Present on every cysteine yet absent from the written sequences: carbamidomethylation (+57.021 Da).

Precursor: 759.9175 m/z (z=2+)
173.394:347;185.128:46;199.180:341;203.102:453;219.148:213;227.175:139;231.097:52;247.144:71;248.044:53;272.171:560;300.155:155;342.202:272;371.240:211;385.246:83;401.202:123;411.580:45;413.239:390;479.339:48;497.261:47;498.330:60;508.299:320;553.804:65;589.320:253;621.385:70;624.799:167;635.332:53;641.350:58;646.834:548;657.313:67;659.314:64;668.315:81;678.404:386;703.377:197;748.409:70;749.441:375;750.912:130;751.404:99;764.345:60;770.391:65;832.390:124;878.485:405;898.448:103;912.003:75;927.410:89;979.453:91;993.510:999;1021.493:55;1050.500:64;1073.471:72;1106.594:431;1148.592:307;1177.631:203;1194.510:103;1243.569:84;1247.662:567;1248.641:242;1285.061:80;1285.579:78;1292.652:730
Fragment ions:
| m/z | ion |
|---|---|
| 272.17 | y2 |
| 371.24 | y3 |
| 508.30 | y4 |
| 621.39 | y5 |
| 678.40 | y6 |
| 749.44 | y7 |
| 878.49 | y8 |
| 993.51 | y9 |
| 497.26 | y9 2+ |
| 1106.59 | y10 |
| 553.80 | y10 2+ |
| 1177.63 | y11 |
| 589.32 | y11 2+ |
| 1292.65 | y12 |
| 646.83 | y12 2+ |
| 703.38 | y13 2+ |
| 227.18 | b2 |
| 342.20 | b3 |
| 413.24 | b4 |
| 641.35 | b6 |
| 770.39 | b7 |
| 898.45 | b9 |
| 1148.59 | b11 |
| 1247.66 | b12 |
| 199.18 | a2 |
| 385.25 | a4 |
| 750.91 | parent-H2O 2+ |
| 751.40 | parent-NH3 2+ |
| 185.13 | int(AL) |
| 300.16 | int(IDA) |
Call: LIDALDEAGIHVPR
Confidence: 0.99
PTMs: none
Chemical formula: C67H111N19O21
Monoisotopic mass: 1517.8202 Da
Error: +0.2 ppm
Intensity explained: 73%
Backbone bonds with an ion: 12 of 13
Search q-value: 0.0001
Protein: NADH-quinone oxidoreductase (nqo3, A0A0D8FYQ4)
Position in protein: 23-36
Species: Ferrimicrobium acidiphilum
Residues the ladder does not order: P13-R14

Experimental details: Organism of origin: Ferrimicrobium acidiphilum DSM 19497. Experimental condition: run type: fraction series; strain: DSM 19497; material: cells; fraction: basic reverse phase fraction 11. Digestion protease: trypsin. Measured on Orbitrap Fusion (HCD).